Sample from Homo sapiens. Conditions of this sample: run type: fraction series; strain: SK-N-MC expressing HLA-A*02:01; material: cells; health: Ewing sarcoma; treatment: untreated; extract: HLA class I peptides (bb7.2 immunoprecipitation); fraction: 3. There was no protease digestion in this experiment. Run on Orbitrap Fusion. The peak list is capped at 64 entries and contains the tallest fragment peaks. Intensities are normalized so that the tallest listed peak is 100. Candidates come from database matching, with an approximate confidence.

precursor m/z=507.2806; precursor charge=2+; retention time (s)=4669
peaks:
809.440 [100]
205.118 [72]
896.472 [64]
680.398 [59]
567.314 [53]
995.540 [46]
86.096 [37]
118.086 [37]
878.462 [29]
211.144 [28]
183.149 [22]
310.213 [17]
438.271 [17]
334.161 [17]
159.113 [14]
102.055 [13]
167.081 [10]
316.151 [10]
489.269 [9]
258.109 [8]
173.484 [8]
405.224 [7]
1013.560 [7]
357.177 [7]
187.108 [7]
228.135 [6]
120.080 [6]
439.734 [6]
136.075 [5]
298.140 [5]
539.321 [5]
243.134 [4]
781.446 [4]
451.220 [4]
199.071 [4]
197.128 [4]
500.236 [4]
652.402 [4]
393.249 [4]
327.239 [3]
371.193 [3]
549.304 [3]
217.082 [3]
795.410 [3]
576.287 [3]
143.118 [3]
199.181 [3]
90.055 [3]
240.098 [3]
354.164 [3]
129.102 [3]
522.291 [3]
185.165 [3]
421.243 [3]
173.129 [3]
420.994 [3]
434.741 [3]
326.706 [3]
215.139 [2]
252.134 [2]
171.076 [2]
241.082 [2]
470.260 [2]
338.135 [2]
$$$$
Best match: PLVQEIESV
Match probability: 99%
PTMs: none; Chemical formula: C45H76N10O16; Calculated monoisotopic mass: 1012.5441 Da; Matched intensity: 78%; Bonds covered: 7 of 8; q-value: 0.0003; From protein: Transmembrane protein 209 (TMEM209, Q96SK2); Species: Homo sapiens
Fragment ions: 86.096 = Imm-L/I, 102.055 = Imm-E, 118.086 = y1, 183.149 = a2, 187.108 = y2-H2O, 199.071 = int(ES-H2O), 205.118 = y2, 211.144 = b2, 215.139 = int(EI-CO), 217.082 = int(ES), 228.135 = int(VQ), 240.098 = int(QE-H2O), 243.134 = int(EI), 258.109 = int(QE), 310.213 = b3, 316.151 = y3-H2O, 334.161 = y3, 357.177 = int(VQE), 371.193 = int(QEI), 421.243 = b4-NH3, 438.271 = b4, 470.260 = int(LVQE), 500.236 = int(QEIE), 539.321 = a5, 549.304 = b5-H2O, 567.314 = b5, 576.287 = y5, 652.402 = a6, 680.398 = b6, 781.446 = a7, 809.440 = b7, 878.462 = b8-H2O, 896.472 = b8